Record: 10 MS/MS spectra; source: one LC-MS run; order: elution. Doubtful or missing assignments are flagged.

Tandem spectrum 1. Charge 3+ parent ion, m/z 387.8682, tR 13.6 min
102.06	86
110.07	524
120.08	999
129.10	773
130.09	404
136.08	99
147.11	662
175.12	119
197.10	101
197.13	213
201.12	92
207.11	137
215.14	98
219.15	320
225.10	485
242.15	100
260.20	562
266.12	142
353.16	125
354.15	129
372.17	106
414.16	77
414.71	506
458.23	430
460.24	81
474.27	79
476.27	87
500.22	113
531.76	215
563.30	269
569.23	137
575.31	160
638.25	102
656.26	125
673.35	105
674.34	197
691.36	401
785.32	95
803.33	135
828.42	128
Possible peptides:
  VFSHQSSELK	almost certain
Error: +0.2 ppm
Protein: S-formylglutathione hydrolase (LOC116303122, A0A6P8IPS6)
Residues the ladder does not order: S7-E8
Peaks accounted for:
102.06 → imm. E
110.07 → imm. H
120.08 → imm. F
129.10 → y(1)-H2O
130.09 → y(1)-NH3
147.11 → y(1)
197.10 → int SH-CO
219.15 → a(2)
225.10 → int SH
260.20 → y(2)
266.12 → int HQ
353.16 → int SHQ
354.15 → int FSH-H2O
372.17 → int FSH
414.71 → y(7)++
458.23 → y(8)++
476.27 → y(4)
500.22 → int FSHQ
531.76 → y(9)++
563.30 → y(5)
673.35 → y(6)-H2O
674.34 → y(6)-NH3
691.36 → y(6)
828.42 → y(7)

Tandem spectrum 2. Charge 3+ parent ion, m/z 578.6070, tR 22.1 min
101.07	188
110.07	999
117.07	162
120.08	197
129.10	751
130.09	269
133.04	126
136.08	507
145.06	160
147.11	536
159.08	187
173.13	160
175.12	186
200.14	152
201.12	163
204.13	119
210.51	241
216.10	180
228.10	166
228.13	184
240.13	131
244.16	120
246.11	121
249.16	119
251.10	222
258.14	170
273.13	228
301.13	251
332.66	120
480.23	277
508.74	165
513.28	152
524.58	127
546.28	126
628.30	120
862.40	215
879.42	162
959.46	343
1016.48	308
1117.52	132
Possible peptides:
  GSTGSLNTGPSFDHTQK	almost certain
Error: -1.4 ppm
Protein: MAM and LDL-receptor class A domain-containing protein 2-like (LOC116297172, A0A6P8I808)
Residues the ladder does not order: G1-S2, G4-N7, S11-F12, H14-Q16
Peaks accounted for:
101.07 → imm. Q
110.07 → imm. H
117.07 → a(2)
120.08 → imm. F
129.10 → y(1)-H2O
130.09 → y(1)-NH3
145.06 → b(2)
147.11 → y(1)
159.08 → int TG
173.13 → int SL-CO
200.14 → int LN-CO
201.12 → int SL
216.10 → int NT
228.10 → b(3)-H2O
228.13 → int LN
246.11 → b(3)
258.14 → y(2)-NH3
480.23 → y(8)++
508.74 → y(9)++
513.28 → y(4)
628.30 → y(5)
862.40 → y(7)
1016.48 → y(9)
1117.52 → y(10)

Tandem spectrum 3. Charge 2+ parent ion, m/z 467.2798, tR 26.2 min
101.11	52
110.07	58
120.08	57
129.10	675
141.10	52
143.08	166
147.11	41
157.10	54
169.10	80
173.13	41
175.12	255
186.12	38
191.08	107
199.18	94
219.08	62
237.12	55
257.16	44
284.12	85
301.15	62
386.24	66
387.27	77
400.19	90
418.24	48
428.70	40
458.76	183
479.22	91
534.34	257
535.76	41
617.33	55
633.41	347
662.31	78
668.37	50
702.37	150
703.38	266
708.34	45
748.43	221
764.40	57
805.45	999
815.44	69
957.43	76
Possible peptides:
  KGDVFLVR	almost certain
Error: +0.7 ppm
Protein: vesicle-fusing ATPase (LOC116302752, A0A6P8IMB3)
Residues the ladder does not order: L6-V7
Peaks accounted for:
101.11 → a(1)
120.08 → imm. F
169.10 → b(2)-NH3
175.12 → y(1)
186.12 → b(2)
257.16 → y(2)-NH3
284.12 → b(3)-NH3
301.15 → b(3)
387.27 → y(3)
458.76 → prec-NH3++
534.34 → y(4)
633.41 → y(5)
748.43 → y(6)
805.45 → y(7)

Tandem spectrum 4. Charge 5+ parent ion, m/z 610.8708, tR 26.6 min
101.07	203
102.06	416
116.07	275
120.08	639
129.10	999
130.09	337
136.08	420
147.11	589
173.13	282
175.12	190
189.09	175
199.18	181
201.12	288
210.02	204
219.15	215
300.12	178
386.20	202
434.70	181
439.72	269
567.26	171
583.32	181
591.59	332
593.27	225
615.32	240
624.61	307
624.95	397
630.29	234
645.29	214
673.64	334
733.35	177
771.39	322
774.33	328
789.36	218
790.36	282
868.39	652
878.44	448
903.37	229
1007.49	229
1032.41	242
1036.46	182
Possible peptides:
  STNRADEEEFVSDRDDTSKPGHDWEK	highly likely
Error: -3.6 ppm
Protein: Clathrin light chain (LOC116291956, A0A6P8HQW3)
Residues the ladder does not order: S1-T2, N3-D6, S12-K19, P20-E25
Peaks accounted for:
102.06 → imm. E
120.08 → imm. F
129.10 → y(1)-H2O
130.09 → y(1)-NH3
147.11 → y(1)
189.09 → b(2)
434.70 → y(7)++
591.59 → y(15)+++
624.61 → y(16)+++
624.95 → y(16)+++ isotope
645.29 → b(6)
673.64 → y(17)+++
774.33 → b(7)
868.39 → y(7)
903.37 → b(8)
1032.41 → b(9)

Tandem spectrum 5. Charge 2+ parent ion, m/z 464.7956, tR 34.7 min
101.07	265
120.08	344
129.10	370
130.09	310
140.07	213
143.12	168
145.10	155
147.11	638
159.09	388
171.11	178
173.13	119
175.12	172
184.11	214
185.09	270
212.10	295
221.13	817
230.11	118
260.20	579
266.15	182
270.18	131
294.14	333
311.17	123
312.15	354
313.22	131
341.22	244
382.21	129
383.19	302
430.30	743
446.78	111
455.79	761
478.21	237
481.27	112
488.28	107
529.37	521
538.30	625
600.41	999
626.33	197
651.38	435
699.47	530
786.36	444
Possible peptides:
  QTVAVGIIK	almost certain
Error: +1.4 ppm
Protein: Elongation factor 1-alpha (LOC116294151, A0A6P8HMH9)
Residues the ladder does not order: Q1-T2, G6-I7
Peaks accounted for:
101.07 → a(1)
129.10 → y(1)-H2O
130.09 → y(1)-NH3
143.12 → int VA-CO
147.11 → y(1)
171.11 → int VA
212.10 → b(2)-H2O
230.11 → b(2)
260.20 → y(2)
270.18 → int VAV
311.17 → b(3)-H2O
312.15 → b(3)-NH3
341.22 → int AVGI
382.21 → b(4)-H2O
383.19 → b(4)-NH3
430.30 → y(4)
455.79 → prec-H2O++
481.27 → b(5)-H2O
529.37 → y(5)
538.30 → b(6)-H2O
600.41 → y(6)
651.38 → b(7)-H2O
699.47 → y(7)

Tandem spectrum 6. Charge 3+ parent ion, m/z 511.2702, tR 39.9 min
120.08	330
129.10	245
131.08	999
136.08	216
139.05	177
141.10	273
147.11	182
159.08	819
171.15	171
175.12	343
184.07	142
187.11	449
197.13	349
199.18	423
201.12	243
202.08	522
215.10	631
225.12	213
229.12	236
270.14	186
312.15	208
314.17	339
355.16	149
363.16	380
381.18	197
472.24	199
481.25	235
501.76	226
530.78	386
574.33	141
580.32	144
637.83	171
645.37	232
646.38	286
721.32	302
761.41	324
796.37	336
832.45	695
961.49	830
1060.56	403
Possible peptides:
  SAVDVVEADTELKR	almost certain
Error: -0.1 ppm
Protein: NACHT domain- and WD repeat-containing protein 1-like isoform X1 (LOC116288205, A0A6P8H377)
Residues the ladder does not order: S1-A2, T10-K13
Peaks accounted for:
131.08 → a(2)
159.08 → b(2)
175.12 → y(1)
187.11 → int VD-CO
201.12 → int VE-CO
215.10 → int VD
229.12 → int VE
314.17 → int VDV
355.16 → b(4)-H2O
481.25 → y(8)++
530.78 → y(9)++
580.32 → y(10)++
637.83 → y(11)++
646.38 → y(5)
761.41 → y(6)
832.45 → y(7)
961.49 → y(8)
1060.56 → y(9)

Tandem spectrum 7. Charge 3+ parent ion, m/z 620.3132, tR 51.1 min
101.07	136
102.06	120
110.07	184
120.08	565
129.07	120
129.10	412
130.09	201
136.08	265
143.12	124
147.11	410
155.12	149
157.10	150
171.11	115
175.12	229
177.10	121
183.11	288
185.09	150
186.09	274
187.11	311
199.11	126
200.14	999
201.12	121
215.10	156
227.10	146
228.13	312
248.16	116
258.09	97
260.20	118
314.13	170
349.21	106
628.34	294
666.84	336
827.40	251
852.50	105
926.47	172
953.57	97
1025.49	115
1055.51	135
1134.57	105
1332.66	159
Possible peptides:
  NLGQNPTEEEIKDMIK	highly likely
Error: +1.9 ppm
Protein: Calmodulin-like (LOC116305663, A0A6P8IVY9)
Residues the ladder does not order: N1-L2, G3-N5, P6-T7, E8-M14
Peaks accounted for:
101.07 → imm. Q
102.06 → imm. E
129.10 → y(1)-H2O
130.09 → y(1)-NH3
147.11 → y(1)
200.14 → a(2)
228.13 → b(2)
260.20 → y(2)
666.84 → y(11)++
1134.57 → y(9)
1332.66 → y(11)

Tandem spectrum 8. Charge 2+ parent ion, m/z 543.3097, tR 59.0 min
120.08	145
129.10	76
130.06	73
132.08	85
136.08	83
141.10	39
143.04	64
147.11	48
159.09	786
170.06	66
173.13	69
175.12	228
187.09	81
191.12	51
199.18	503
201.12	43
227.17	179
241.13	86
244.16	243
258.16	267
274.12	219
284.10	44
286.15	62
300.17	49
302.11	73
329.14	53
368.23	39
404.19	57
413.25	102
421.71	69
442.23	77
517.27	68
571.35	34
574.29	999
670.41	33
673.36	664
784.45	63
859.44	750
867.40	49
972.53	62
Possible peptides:
  LLWVGLNDR	almost certain
Error: +1.8 ppm
Protein: Nascent polypeptide-associated complex subunit alpha, muscle-specific form-like isoform X1 (LOC116289450, A0A6P8H9N4)
Residues the ladder does not order: N7-D8
Peaks accounted for:
159.09 → imm. W
175.12 → y(1)
199.18 → a(2)
227.17 → b(2)
258.16 → int WV-CO
286.15 → int WV
300.17 → int LW
404.19 → y(3)
413.25 → b(3)
421.71 → y(7)-NH3++
517.27 → y(4)
574.29 → y(5)
673.36 → y(6)
859.44 → y(7)
972.53 → y(8)

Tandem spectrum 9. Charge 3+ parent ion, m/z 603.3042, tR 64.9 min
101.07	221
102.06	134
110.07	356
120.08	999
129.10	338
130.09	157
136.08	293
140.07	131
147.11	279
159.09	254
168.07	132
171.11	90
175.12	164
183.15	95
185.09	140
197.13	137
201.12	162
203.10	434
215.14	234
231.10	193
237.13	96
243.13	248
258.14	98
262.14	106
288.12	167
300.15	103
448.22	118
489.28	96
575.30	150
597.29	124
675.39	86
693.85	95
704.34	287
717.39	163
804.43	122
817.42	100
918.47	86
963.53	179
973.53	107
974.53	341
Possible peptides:
  ELKDEFQTLEADIEK	highly likely
Error: +1.1 ppm
Protein: Nesprin-1-like (LOC116308019, A0A6P8J3K3)
Residues the ladder does not order: E1-L2, K3-Q7, A11-E14
Peaks accounted for:
101.07 → imm. Q
102.06 → a(1)
120.08 → imm. F
129.10 → y(1)-H2O
130.09 → y(1)-NH3
147.11 → y(1)
215.14 → a(2)
243.13 → b(2)
258.14 → y(2)-H2O
300.15 → int ADI
575.30 → y(5)
597.29 → b(5)-H2O
704.34 → y(6)
817.42 → y(7)
918.47 → y(8)

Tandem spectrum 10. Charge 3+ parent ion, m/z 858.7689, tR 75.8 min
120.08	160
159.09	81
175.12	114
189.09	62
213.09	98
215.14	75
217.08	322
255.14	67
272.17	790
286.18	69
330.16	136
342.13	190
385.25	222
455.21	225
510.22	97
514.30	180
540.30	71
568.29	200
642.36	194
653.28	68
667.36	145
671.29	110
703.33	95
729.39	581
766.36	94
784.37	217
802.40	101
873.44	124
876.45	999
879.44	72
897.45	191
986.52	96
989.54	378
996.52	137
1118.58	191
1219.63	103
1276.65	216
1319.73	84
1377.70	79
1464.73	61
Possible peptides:
  GLAADQTEGLYIGDAILAVNGEDLR	about even
Peaks accounted for:
175.12 → y(1)
703.33 → y(6)
802.40 → y(7)
873.44 → y(8)
986.52 → y(9)

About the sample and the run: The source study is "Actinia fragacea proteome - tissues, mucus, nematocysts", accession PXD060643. Origin (species): Actinia fragacea. Proteome survey of the sea anemone Actinia fragacea, comparing the venomous nematocyst extract with four tissues (acrorhagi, tentacles, mesenteric filaments, column) and mucus secretion. Nematocysts were isolated from pooled tentacles of specimen batches, and tissues and mucus were dissected from three specimens, to catalogue toxins, antimicrobial peptides and other bioactive proteins. Sample details: material: nematocysts; extract: SDT buffer protein extract, trypsin digest. For digestion, trypsin was used. Instrument = Q Exactive HF.